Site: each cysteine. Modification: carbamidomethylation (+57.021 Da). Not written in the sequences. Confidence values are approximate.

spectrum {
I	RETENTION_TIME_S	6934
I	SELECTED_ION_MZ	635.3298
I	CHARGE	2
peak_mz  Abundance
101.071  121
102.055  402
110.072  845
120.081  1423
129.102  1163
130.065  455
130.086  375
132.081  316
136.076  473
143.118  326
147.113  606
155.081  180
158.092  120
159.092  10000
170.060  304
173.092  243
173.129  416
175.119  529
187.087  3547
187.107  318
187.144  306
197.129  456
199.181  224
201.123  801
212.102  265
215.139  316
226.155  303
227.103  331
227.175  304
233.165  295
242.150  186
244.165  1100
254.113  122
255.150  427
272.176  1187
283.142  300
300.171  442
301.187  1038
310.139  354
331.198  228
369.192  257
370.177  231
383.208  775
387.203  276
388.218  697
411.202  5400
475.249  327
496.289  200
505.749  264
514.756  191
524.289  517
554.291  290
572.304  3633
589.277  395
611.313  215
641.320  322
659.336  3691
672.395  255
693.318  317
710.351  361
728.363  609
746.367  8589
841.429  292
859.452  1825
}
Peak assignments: 101.071 -> imm. Q; 129.102 -> y1-H2O; 130.086 -> y1-NH3; 147.113 -> y1; 155.081 -> internal-GP; 159.092 -> imm. W; 173.129 -> internal-LS-CO; 197.129 -> a2; 201.123 -> internal-LS; 226.155 -> y2-H2O; 244.165 -> y2; 272.176 -> internal-IW-CO; 300.171 -> internal-IW; 301.187 -> y3; 369.192 -> internal-WLS-H2O; 383.208 -> a3; 387.203 -> internal-WLS; 388.218 -> y4; 411.202 -> b3; 475.249 -> y5; 496.289 -> a4; 514.756 -> y10-NH3^2+; 524.289 -> b4; 554.291 -> y6-H2O; 572.304 -> y6; 611.313 -> b5; 641.320 -> y7-H2O; 659.336 -> y7; 728.363 -> y8-H2O; 746.367 -> y8; 859.452 -> y9
Putative peptide: [-17.0265]-QIWLSSPSSGPK
Confidence: 0.99
Other contenders: none
Modified residues: cyclisation to pyroglutamate on the N-terminus
Theoretical neutral mass: 1268.6401 Da
Share of listed intensity explained: 75%
Cleavages seen: 9 of 11
Protein match: Frataxin, mitochondrial (FXN, Q16595)
Protein positions: 153-164
Precursor neutral mass: 1268.645 Da
Stretches of unproven order: Q1-W3

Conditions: Sample from Homo sapiens. Sample conditions: strain: primary erythroid progenitor (CFU-E) cells; material: whole cell lysate; clinical group: healthy donor; treatment: unstimulated, growth factor deprived; method: label-free LC-MS/MS, Q Exactive. For digestion, trypsin was used. Which fragmentation method? HCD.